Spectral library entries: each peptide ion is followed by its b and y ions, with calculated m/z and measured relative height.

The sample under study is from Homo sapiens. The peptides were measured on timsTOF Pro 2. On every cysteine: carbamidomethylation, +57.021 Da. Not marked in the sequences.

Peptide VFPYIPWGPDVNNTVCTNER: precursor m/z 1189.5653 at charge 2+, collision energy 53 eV
-----
344.197 : 64 b3
507.260 : 100 b4
620.344 : 43 b5
679.283 : 53 y5
778.351 : 44 y6
879.399 : 54 y7
960.498 : 35 b8
1107.485 : 33 y9
1206.553 : 22 y10
1418.633 : 34 y12
1499.732 : 24 b13
-----

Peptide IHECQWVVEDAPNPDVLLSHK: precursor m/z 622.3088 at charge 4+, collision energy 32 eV
-----
371.204 : 28 y3
380.193 : 25 b3
427.684 : 14 b6²⁺
484.288 : 25 y4
511.785 : 35 y9²⁺
540.224 : 33 b4
560.311 : 29 y10²⁺
595.830 : 37 y11²⁺
597.372 : 45 y5
653.344 : 56 y12²⁺
668.282 : 24 b5
696.440 : 43 y6
767.399 : 29 y14²⁺
811.467 : 36 y7
854.361 : 33 b6
908.520 : 100 y8
953.430 : 9 b7
1022.563 : 27 y9
1052.498 : 21 b8
1119.616 : 2 y10
-----

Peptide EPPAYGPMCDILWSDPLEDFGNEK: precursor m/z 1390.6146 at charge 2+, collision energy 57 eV
-----
558.256 : 100 b5
615.277 : 91 b6
838.358 : 92 y7
1250.554 : 83 y11
1344.596 : 70 b12
-----

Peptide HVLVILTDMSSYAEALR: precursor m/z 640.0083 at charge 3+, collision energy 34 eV
-----
350.219 : 96 b3
359.240 : 36 y3
559.320 : 76 y5
562.371 : 57 b5
675.455 : 94 b6
722.383 : 83 y6
809.415 : 78 y7
896.447 : 34 y8
1027.488 : 100 y9
1243.562 : 42 y11
-----

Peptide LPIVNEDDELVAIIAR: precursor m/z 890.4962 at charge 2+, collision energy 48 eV
-----
211.144 : 20 b2
246.156 : 2 y2
324.228 : 53 b3
359.240 : 63 y3
423.297 : 80 b4
472.324 : 29 y4
537.340 : 57 b5
543.361 : 44 y5
642.430 : 100 y6
666.382 : 54 b6
755.514 : 48 y7
781.409 : 30 b7
884.556 : 45 y8
896.436 : 16 b8
999.583 : 86 y9
1025.479 : 23 b9
1114.610 : 60 y10
1138.563 : 20 b10
1243.653 : 43 y11
1308.668 : 13 b12
1357.696 : 44 y12
1456.764 : 22 y13
1534.836 : 24 b14
1569.848 : 3 y14
-----

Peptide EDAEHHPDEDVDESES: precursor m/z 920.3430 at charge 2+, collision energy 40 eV
-----
245.077 : 40 b2
322.124 : 82 y3
451.167 : 48 y4
566.194 : 100 y5
582.215 : 89 b5
665.262 : 29 y6
719.274 : 62 b6
816.327 : 12 b7
931.354 : 14 b8
1060.397 : 56 b9
1121.412 : 41 y10
1175.424 : 92 b10
1274.492 : 29 b11
1389.519 : 34 b12
1395.530 : 62 y12
1518.562 : 38 b13
1524.572 : 26 y13
-----

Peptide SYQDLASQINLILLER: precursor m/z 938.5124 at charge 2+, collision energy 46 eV
-----
304.162 : 48 y2
379.161 : 66 b3
417.246 : 59 y3
494.188 : 47 b4
530.330 : 64 y4
607.272 : 35 b5
643.414 : 50 y5
678.309 : 87 b6
756.498 : 51 y6
765.341 : 54 b7
870.541 : 36 y7
983.625 : 62 y8
1006.484 : 14 b9
1198.715 : 27 y10
1233.611 : 33 b11
1269.753 : 100 y11
1625.922 : 29 y14
-----

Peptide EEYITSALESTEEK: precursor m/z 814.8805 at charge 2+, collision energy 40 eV
-----
259.092 : 100 b2
422.156 : 41 b3
506.246 : 18 y4
593.278 : 42 y5
636.288 : 40 b5
722.320 : 41 y6
794.357 : 54 b7
835.404 : 40 y7
906.441 : 24 y8
907.441 : 29 b8
993.474 : 49 y9
1094.521 : 97 y10
1207.605 : 31 y11
-----

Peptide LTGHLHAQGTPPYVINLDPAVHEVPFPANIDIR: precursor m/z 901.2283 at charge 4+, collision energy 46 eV
-----
288.203 : 54 y2
399.727 : 87 y7²⁺
403.230 : 40 y3
429.733 : 100 b8²⁺
458.243 : 83 b9²⁺
508.767 : 62 b10²⁺
522.303 : 71 b5
557.294 : 52 b11²⁺
605.820 : 34 b12²⁺
659.362 : 41 b6
687.352 : 83 b13²⁺
701.394 : 37 y6
704.373 : 87 y12²⁺
730.399 : 56 b7
736.886 : 40 b14²⁺
753.907 : 64 y13²⁺
798.447 : 54 y7
837.952 : 56 y15²⁺
858.458 : 64 b8
895.465 : 45 y16²⁺
915.480 : 42 b9
964.505 : 36 b18²⁺
1009.029 : 78 y18²⁺
1016.527 : 45 b10
1042.568 : 56 y9
1065.571 : 30 y19²⁺
1115.105 : 62 y20²⁺
1141.636 : 29 y10
1196.637 : 28 y21²⁺
1245.163 : 49 y22²⁺
1270.679 : 33 y11
1293.689 : 53 y23²⁺
1373.696 : 5 b13
1407.738 : 24 y12
-----